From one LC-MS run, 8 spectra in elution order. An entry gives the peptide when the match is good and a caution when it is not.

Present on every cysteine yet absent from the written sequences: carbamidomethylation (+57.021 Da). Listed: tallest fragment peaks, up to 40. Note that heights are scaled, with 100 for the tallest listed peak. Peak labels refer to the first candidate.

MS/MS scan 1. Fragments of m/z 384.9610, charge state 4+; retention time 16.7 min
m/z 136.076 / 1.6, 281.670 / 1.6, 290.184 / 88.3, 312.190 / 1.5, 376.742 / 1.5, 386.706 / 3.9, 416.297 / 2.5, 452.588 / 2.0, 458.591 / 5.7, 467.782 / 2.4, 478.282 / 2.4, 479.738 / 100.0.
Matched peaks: 290.18 -> y4++; 386.71 -> b7++; 479.74 -> b9++ +AD; 452.59 -> b12+++ +IRK; 281.67 -> y4-NH3++; 136.08 -> imm(Y)
Leading candidate: ARRSVSDADIRKY - very likely, 85%
Matched intensity: 93%; Measured neutral mass: 1535.815 Da

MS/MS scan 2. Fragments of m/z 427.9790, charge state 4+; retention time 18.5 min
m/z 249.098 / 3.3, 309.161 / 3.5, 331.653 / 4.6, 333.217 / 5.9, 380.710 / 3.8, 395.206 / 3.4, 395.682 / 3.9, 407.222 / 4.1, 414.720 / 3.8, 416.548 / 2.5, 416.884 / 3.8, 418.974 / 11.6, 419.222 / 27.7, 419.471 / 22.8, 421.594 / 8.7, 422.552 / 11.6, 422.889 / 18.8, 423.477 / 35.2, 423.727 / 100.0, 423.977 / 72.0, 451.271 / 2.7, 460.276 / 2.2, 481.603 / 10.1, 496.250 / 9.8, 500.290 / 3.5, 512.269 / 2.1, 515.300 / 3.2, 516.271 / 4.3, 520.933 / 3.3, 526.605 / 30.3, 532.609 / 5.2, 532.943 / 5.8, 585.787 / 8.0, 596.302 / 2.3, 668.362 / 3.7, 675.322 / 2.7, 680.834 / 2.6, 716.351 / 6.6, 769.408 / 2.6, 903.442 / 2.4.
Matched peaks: 460.28 -> y4; 451.27 -> y8++; 515.30 -> y9++ +Q; 481.60 -> y12+++ +RQE; 526.61 -> b13+++; 249.10 -> b2-H2O; 331.65 -> b5-H2O++; 395.68 -> b6-H2O++; 903.44 -> b7-H2O; 516.27 -> b8-H2O++; 680.83 -> b11-H2O++; 716.35 -> b12-H2O++; 423.48 -> precursor-H2O++++; 423.73 -> precursor-NH3++++; 423.98 -> precursor-NH3++++ iso1
Leading candidate: EHRQEQIKAEEAKL - very likely, 90%
Matched intensity: 61%; Measured neutral mass: 1707.887 Da

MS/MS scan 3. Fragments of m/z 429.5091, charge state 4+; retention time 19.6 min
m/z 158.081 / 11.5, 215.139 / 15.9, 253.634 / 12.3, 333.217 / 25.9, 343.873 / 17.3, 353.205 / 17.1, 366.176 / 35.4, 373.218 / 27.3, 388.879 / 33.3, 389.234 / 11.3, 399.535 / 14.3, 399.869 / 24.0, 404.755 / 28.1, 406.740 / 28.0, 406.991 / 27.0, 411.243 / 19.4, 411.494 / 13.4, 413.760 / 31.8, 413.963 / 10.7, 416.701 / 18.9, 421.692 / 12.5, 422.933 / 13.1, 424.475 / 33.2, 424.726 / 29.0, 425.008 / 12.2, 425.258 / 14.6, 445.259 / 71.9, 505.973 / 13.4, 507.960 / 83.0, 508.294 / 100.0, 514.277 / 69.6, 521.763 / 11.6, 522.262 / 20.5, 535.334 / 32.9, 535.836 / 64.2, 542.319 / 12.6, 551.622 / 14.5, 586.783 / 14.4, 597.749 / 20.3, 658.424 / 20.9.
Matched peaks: none made
Leading candidate: not identified
Measured neutral mass: 1714.007 Da

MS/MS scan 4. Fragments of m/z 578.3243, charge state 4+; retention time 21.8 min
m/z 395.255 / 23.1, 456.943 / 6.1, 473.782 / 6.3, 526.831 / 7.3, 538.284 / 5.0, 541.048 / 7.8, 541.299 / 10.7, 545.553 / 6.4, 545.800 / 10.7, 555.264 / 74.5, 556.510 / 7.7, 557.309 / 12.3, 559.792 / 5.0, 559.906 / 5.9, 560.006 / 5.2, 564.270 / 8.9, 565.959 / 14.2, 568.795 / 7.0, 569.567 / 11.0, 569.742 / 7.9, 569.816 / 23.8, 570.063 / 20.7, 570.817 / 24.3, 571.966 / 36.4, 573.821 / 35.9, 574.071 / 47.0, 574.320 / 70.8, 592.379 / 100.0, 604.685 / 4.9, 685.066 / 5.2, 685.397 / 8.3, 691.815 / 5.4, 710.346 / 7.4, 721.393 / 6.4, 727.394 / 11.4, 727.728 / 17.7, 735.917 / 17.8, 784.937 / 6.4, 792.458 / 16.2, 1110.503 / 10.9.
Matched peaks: 592.38 -> y10++; 395.26 -> y10+++; 735.92 -> y13++ +GDD; 792.46 -> y14++ +I; 685.07 -> y18+++; 564.27 -> b10++; 710.35 -> b6-NH3; 1110.50 -> b10-NH3; 555.26 -> b10-H2O++; 573.82 -> precursor-H2O++++; 574.07 -> precursor-NH3++++; 574.32 -> precursor-NH3++++ iso1; 685.40 -> y18+++ iso1
Leading candidate: QENKVQIGDDPKVKRSVEKL - toss-up, 60%
Measured neutral mass: 2309.268 Da

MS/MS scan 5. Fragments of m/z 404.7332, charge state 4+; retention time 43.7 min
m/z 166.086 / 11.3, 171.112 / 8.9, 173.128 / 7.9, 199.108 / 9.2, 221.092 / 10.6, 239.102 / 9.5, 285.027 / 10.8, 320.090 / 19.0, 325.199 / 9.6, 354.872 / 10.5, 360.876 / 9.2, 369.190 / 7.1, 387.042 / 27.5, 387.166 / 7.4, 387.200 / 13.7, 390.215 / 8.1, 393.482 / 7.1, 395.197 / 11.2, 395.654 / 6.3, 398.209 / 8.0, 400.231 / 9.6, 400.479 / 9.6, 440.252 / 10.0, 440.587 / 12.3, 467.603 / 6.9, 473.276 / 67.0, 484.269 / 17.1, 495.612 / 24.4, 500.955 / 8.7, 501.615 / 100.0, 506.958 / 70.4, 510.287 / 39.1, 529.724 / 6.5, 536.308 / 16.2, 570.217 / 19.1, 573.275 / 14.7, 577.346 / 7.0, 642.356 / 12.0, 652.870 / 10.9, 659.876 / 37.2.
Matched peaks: 536.31 -> y4; 325.20 -> y5++ +L; 659.88 -> y11++; 440.25 -> y11+++; 473.28 -> y12+++ +V; 506.96 -> y13+++ +T; 199.11 -> b2 +PT; 484.27 -> b9++; 360.88 -> b10+++ +L; 495.61 -> b13+++ +FEK; 171.11 -> a2; 400.23 -> precursor-H2O++++; 400.48 -> precursor-NH3++++; 440.59 -> y11+++ iso1
Leading candidate: PTVGVNRDKLFEKL - very likely, 90%
Matched intensity: 44%; Measured neutral mass: 1614.904 Da

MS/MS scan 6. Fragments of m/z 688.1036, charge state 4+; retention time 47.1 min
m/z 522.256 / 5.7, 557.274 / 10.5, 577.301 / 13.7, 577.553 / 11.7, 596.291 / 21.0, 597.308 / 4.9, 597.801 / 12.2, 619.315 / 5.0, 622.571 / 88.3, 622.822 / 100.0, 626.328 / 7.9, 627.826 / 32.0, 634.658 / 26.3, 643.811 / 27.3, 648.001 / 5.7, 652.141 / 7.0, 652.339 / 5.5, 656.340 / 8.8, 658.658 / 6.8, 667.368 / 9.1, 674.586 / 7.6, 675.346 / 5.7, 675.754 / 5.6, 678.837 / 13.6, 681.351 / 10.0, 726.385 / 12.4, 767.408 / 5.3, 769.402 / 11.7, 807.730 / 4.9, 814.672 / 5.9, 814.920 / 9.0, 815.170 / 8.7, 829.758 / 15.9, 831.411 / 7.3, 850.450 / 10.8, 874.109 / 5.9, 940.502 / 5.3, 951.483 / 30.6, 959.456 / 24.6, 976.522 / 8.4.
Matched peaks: none made
Leading candidate: not identified
Measured neutral mass: 2748.385 Da

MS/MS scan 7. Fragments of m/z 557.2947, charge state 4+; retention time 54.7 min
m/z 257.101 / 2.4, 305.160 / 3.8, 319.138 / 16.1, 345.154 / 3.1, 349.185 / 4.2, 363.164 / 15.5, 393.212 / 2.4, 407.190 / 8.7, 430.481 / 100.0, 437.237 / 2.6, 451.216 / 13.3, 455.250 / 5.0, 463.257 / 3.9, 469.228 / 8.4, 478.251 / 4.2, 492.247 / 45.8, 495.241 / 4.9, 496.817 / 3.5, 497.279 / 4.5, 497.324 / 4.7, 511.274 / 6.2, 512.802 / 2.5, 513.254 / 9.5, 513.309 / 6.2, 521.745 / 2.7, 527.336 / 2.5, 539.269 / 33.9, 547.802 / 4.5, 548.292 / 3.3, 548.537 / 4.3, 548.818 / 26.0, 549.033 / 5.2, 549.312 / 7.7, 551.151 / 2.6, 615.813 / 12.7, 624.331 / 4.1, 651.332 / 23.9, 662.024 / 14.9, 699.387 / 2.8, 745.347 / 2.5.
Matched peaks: 615.81 -> y10++; 651.33 -> y11++ +A; 624.33 -> y16+++; 662.02 -> y17+++ +I; 463.26 -> b8++
Leading candidate: NQIKVNDLASSPAERERLW - toss-up, 60%
Measured neutral mass: 2225.150 Da

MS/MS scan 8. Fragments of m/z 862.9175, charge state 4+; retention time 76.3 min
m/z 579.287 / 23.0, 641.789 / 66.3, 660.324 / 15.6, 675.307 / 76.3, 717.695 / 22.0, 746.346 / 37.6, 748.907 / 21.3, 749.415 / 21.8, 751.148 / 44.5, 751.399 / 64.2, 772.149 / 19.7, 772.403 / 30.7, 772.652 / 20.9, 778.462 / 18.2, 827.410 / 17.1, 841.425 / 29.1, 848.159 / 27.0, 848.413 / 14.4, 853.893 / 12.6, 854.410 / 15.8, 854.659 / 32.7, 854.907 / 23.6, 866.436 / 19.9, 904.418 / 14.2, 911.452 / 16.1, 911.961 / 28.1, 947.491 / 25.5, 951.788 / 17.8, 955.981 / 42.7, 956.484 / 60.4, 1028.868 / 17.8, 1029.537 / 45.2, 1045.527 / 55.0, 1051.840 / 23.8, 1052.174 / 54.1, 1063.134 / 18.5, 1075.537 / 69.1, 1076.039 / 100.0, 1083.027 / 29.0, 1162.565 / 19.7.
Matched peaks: none made
Leading candidate: unassigned
Measured neutral mass: 3447.641 Da

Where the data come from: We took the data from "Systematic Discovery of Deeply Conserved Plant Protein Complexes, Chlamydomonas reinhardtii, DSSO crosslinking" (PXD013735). Organism of origin: Chlamydomonas reinhardtii. Co-fractionation and crosslinking mass spectrometry to discover conserved protein complexes in Chlamydomonas reinhardtii. A native cell extract was separated by size exclusion chromatography. Each fraction was crosslinked with DSSO and digested with trypsin or chymotrypsin, and each digest was run twice. Sample details: run type: fraction series; strain: UTEX 90; material: whole-cell native extract; treatment: DSSO crosslinking (0.5 mM, 1 hour); extract: size exclusion chromatography fraction of native extract; fraction: SEC fraction 19. Digestion enzyme: chymotrypsin. The mass spectrometer used was Orbitrap Fusion Lumos, with CID as the fragmentation method.